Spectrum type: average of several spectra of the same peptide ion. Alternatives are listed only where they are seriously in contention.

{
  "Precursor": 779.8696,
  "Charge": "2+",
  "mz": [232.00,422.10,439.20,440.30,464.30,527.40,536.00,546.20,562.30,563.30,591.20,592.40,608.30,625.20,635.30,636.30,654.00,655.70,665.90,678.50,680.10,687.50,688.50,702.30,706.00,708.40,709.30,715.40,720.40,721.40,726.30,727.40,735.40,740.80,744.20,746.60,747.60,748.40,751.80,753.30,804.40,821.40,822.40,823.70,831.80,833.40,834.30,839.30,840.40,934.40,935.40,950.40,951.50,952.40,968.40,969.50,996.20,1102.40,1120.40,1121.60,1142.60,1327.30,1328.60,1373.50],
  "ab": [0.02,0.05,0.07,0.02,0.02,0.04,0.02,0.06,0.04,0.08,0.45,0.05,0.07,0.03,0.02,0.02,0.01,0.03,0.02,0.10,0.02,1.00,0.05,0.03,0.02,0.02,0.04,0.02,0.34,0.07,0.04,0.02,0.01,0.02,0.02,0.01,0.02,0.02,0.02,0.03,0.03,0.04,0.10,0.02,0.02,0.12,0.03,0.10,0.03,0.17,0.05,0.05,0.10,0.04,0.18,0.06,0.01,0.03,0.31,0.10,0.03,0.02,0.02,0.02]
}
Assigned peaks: y5+ (591.20), y6+ +E (720.40), y7+ +L (833.40), y8+ +T (934.40), y9+ +W (1120.40), y12++ +PGV (687.50), b5+ (439.20), b6+ +W (625.20), b7+ +T (726.30), b8+ +L (839.30), b9+ +E (968.40), y6-H2O+ (702.30), y9-H2O+ (1102.40), y12-H2O++ (678.50), b5-NH3+ (422.10), b6-NH3+ (608.30), b7-NH3+ (709.30), b8-H2O+ (821.40), b8-NH3+ (822.40), b9-H2O+ (950.40), b9-NH3+ (951.50), b5+ 13C (440.30), y6+ 13C (721.40), b7+ 13C (727.40), y7+ 13C (834.30), b8+ 13C (840.40), y8+ 13C (935.40), b9-NH3+ 13C (952.40), b9+ 13C (969.50), y9+ 13C (1121.60)
Sequence: ANPGVWTLEPM(+15.99)DGR (prob. 99%)
Modifications: oxidation on M11; Elemental formula: C67H103N19O22S; Backbone bonds with an ion: 6 of 13; Protein match: UDP-glucose:glycoprotein glucosyltransferase (gpt1, Q09140); Species: Schizosaccharomyces pombe

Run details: The specimen is from Schizosaccharomyces pombe. Which fragmentation method? CID. Fragment m/z values are accurate only to about 0.5.